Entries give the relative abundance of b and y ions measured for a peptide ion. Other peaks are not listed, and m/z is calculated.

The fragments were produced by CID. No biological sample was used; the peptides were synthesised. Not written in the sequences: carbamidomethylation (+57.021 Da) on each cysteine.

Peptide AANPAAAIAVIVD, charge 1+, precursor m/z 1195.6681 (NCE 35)
567.29[2.0] (b7)
680.37[12.0] (b8)
751.41[13.0] (b9)
850.48[68.0] (b10)
939.55[1.0] (y10)
963.56[100.0] (b11)
1062.63[82.0] (b12)

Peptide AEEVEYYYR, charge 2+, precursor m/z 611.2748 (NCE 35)
175.12[1.0] (y1)
201.09[20.0] (b2)
330.13[26.0] (b3)
338.18[24.0] (y2)
429.20[27.0] (b4)
501.25[39.0] (y3)
511.23[14.0] (y7²⁺)
558.24[29.0] (b5)
575.76[3.0] (y8²⁺)
664.31[64.0] (y4)
721.30[20.0] (b6)
793.35[100.0] (y5)
884.37[17.0] (b7)
892.42[47.0] (y6)
1021.46[54.0] (y7)
1047.43[8.0] (b8)

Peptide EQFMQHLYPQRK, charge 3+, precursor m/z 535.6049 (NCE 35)
264.67[15.0] (y4²⁺)
346.20[10.0] (y5²⁺)
471.27[25.0] (y7²⁺)
528.33[30.0] (y4)
535.30[10.0] (y8²⁺)
600.82[45.0] (y9²⁺)
674.35[100.0] (y10²⁺)

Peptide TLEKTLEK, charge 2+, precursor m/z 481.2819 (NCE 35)
147.11[7.0] (y1)
215.14[24.0] (b2)
276.16[4.0] (y2)
343.71[1.0] (b6²⁺)
344.18[5.0] (b3)
374.22[11.0] (y6²⁺)
389.24[5.0] (y3)
408.23[5.0] (b7²⁺)
430.76[26.0] (y7²⁺)
472.28[100.0] (b4)
490.29[13.0] (y4)
573.32[2.0] (b5)
618.38[25.0] (y5)
686.41[5.0] (b6)
747.42[90.0] (y6)
815.45[20.0] (b7)
860.51[1.0] (y7)